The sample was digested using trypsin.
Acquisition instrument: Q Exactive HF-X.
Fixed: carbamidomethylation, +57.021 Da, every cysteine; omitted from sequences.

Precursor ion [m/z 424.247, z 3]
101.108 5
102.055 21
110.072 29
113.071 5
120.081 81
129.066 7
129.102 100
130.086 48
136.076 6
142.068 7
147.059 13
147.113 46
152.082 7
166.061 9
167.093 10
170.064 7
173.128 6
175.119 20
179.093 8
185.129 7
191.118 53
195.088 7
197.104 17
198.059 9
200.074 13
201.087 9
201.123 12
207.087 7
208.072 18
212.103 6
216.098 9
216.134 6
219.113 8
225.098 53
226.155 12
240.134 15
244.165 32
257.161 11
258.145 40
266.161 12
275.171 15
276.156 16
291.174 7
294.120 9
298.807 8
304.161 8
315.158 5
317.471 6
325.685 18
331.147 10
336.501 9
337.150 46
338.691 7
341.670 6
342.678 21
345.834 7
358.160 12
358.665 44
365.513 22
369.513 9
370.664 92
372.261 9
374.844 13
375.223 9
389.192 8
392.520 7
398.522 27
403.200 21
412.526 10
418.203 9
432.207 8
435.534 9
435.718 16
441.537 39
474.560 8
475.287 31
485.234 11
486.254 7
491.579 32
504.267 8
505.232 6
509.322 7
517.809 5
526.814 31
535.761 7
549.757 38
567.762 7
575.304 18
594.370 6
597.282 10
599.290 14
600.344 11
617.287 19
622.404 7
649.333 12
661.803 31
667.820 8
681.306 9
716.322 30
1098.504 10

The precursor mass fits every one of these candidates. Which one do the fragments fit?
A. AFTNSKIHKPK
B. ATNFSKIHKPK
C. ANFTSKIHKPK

Answer: A
b and y ions with a match: 9 for A, 7 for B and 7 for C.

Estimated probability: 99%
Ions assigned:
ion	m/z
immonium K	101.108
immonium H	110.072
immonium F	120.081
y1-H2O	129.102
y1-NH3	130.086
y1	147.113
a2	191.118
b2	219.113
y2-H2O	226.155
y2	244.165
y3	372.261
y4	509.322
y9-H2O(2+)	517.809
y9(2+)	526.814
y10(2+)	600.344
y5	622.404
b6	649.333